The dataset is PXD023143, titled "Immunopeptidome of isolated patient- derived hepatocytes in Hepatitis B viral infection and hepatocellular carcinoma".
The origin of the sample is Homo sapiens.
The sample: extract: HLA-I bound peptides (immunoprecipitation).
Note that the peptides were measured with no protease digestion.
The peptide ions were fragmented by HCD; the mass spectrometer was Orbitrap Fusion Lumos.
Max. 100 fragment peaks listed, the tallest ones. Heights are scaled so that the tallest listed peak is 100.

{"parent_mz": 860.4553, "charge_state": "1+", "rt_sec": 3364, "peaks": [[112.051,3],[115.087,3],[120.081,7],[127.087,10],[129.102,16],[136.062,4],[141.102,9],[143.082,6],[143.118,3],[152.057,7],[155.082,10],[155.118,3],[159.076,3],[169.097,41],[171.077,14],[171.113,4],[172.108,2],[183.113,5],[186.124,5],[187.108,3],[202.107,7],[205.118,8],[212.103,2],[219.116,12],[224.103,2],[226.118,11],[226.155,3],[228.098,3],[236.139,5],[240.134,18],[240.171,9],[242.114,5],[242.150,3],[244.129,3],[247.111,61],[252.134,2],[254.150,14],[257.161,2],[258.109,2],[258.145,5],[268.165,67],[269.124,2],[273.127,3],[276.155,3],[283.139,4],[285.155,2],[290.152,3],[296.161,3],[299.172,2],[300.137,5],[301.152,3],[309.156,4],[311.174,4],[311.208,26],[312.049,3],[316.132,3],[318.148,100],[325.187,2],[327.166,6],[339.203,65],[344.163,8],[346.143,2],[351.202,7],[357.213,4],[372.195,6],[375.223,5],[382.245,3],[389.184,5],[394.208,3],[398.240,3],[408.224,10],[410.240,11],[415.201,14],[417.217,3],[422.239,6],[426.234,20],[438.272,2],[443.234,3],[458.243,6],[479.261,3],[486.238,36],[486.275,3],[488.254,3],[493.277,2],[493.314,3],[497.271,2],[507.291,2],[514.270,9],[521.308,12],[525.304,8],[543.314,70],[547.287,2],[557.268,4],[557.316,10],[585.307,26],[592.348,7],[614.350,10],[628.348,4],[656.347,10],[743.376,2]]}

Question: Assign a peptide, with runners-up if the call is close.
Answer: M[Oxidation]VAPAVASV (confidence 99%)

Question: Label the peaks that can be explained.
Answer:
m/z 205.118: y2
m/z 276.155: y3
m/z 375.223: y4
m/z 543.314: y6
m/z 614.350: y7
m/z 247.111: b2
m/z 318.148: b3
m/z 415.201: b4
m/z 486.238: b5
m/z 585.307: b6
m/z 656.347: b7
m/z 743.376: b8
m/z 187.108: y2-H2O
m/z 258.145: y3-H2O
m/z 357.213: y4-H2O
m/z 525.304: y6-H2O
m/z 183.113: b2-CH4SO
m/z 254.150: b3-CH4SO
m/z 351.202: b4-CH4SO
m/z 422.239: b5-CH4SO
m/z 521.308: b6-CH4SO
m/z 592.348: b7-CH4SO
m/z 219.116: a2
m/z 290.152: a3
m/z 458.243: a5
m/z 557.316: a6
m/z 628.348: a7
m/z 240.134: internal APA
m/z 242.150: internal AVA
m/z 268.165: internal VAP
m/z 339.203: internal VAPA
m/z 426.234: internal PAVAS

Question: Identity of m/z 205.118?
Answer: Identity of m/z 205.118: y2 - the last 2 residues (SV), charge 1+.